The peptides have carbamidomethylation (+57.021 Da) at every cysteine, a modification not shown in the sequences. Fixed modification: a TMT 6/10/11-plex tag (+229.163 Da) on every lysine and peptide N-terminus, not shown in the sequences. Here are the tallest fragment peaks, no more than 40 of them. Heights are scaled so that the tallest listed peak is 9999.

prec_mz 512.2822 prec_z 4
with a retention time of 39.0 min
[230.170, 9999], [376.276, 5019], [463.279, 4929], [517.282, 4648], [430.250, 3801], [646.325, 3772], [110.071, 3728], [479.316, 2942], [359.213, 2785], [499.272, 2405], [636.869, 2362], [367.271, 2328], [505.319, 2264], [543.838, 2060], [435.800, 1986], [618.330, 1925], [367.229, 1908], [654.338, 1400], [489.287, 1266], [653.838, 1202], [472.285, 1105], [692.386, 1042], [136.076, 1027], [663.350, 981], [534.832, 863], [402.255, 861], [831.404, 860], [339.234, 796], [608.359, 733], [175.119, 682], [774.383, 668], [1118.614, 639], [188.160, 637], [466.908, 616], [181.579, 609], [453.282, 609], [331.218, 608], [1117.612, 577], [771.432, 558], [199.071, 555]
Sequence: EASEQGEESHKK (99%)
Modified residues: only the fixed ones
Calculated mass: 2045.0998 Da
Explained intensity: 73%
Bond coverage: 11 of 11
Source protein: Merozoite surface protein 4 (PF3D7_0207000, Q7KWJ2)
Position in protein: 83-94
Marked peaks: {"whole tag": 230.17, "y1": 376.28, "b3": 517.28, "b2": 430.25, "b4": 646.33, "H immonium": 110.07, "y4++": 479.32, "b1": 359.21, "b3-H2O": 499.27, "y7++": 636.87, "y2++": 367.27, "y5++": 543.84, "y3++": 435.80, "a4": 618.33, "a3": 489.29, "y8-NH3++": 692.39, "y5-H2O++": 534.83, "a2": 402.26, "b6": 831.40, "y6++": 608.36, "b5": 774.38, "a1": 331.22}

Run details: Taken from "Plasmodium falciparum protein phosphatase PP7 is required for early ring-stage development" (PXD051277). Organism of origin: Plasmodium falciparum 3D7. Recorded for this sample: strain: 3D7 DiCre PP7-HA:loxP; material: schizonts (saponin-lysed parasite pellet); medium: RPMI 1640 with Albumax II in human erythrocytes; extract: SMOAC phosphopeptide enrichment, basic reversed-phase fractionation; tmt channels: vehicle (DMSO) vs rapamycin-induced PP7 disruption, 5 each; fraction: fraction 4. Digestion was done with trypsin. Fragmentation: HCD; instrument: Orbitrap Eclipse.